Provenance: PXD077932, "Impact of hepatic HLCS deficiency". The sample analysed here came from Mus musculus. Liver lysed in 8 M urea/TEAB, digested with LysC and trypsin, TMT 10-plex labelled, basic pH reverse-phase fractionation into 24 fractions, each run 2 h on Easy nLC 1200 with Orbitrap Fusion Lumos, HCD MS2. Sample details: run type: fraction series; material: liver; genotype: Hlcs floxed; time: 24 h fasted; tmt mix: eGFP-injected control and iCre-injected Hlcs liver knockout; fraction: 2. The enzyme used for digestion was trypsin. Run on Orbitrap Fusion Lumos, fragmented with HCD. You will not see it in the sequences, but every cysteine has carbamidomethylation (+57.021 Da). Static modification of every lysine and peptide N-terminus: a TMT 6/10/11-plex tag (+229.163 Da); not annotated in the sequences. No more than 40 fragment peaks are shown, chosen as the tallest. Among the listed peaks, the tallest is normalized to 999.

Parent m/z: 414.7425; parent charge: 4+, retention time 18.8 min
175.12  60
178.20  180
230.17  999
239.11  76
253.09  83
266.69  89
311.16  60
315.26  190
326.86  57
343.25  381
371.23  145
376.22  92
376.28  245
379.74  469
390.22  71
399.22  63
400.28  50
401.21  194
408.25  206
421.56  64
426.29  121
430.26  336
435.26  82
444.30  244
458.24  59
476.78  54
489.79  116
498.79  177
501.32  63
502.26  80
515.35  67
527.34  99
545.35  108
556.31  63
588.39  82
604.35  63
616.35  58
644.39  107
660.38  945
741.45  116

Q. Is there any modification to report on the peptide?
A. None.

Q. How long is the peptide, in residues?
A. A total of 10 residues.

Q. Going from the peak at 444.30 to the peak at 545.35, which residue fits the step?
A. Observed 101.05, residue mass 101.05, matched to threonine (T).

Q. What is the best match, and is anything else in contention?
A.
#1 LTTDHTPERK (prob. 99%)

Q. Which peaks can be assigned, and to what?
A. 230.17 tag ion; 660.38 b4; 379.74 y4(2+); 343.25 b1; 430.26 y5(2+); 376.28 y1; 444.30 b2; 315.26 a1; 498.79 y6(2+); 371.23 y4-NH3(2+); 426.29 b2-H2O; 489.79 y6-H2O(2+); 741.45 y4-NH3; 545.35 b3; 644.39 y3-NH3; 527.34 b3-H2O; 266.69 y2(2+); 253.09 internal DH; 239.11 internal HT; 390.22 b5-H2O(2+); 515.35 y2-NH3; 399.22 b5(2+); 556.31 y7(2+)

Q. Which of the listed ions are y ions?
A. y1, y2, y4, y5, y6 and y7.

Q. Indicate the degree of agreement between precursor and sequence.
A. Taking 414.7425 as the calculated m/z, the error equals 0.0 ppm.

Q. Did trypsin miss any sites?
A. 1 missed, following R9.